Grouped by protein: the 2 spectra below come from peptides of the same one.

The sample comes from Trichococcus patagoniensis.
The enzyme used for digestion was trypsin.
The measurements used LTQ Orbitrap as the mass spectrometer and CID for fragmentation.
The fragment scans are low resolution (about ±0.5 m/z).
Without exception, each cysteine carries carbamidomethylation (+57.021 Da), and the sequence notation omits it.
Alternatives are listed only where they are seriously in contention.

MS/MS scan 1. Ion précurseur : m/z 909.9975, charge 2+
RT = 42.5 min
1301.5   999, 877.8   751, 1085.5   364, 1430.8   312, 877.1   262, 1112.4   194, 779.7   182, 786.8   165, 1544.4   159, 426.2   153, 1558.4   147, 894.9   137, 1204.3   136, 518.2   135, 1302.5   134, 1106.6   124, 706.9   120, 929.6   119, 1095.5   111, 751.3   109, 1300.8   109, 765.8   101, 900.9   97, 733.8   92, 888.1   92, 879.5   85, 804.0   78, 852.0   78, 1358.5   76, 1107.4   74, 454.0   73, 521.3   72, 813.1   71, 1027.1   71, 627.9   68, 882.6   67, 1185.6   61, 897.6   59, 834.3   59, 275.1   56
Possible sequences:
  LM(ox)GAEPGDLLVFVADKK - secure, 99%
Annotated peaks: y12 at 1301.5; y13 at 1430.8; b11 at 1112.4; y15++ at 779.7; b15 at 1544.4; y15 at 1558.4; y11 at 1204.3; b5 at 518.2; y12 13C at 1302.5; y14++ at 751.3; prec-H2O++ at 900.9; b13 at 1358.5; y2 at 275.1

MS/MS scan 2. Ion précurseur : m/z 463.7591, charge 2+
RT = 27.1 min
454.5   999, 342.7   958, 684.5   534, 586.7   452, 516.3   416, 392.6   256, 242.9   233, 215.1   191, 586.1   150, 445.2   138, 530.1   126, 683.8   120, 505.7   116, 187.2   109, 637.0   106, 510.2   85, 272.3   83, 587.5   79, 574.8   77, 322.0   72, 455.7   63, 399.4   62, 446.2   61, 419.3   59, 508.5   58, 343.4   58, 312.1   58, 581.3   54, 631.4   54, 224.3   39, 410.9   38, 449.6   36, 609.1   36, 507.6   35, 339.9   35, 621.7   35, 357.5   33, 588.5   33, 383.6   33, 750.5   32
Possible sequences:
  EIPAPFPR - secure, 99%
Annotated peaks: prec-H2O++ at 454.5; y6++ at 342.7; y6 at 684.5; y4 at 516.3; a2 at 215.1; y2 at 272.3; y7++ at 399.4; y3 at 419.3; b5 at 508.5

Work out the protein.
Aspartate--tRNA ligase (aspS, A0A2T5IKC0).

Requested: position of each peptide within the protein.
EIPAPFPR (268-275), LMGAEPGDLLVFVADKK (383-399).

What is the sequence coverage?
Covered residues: 25/588 (4%).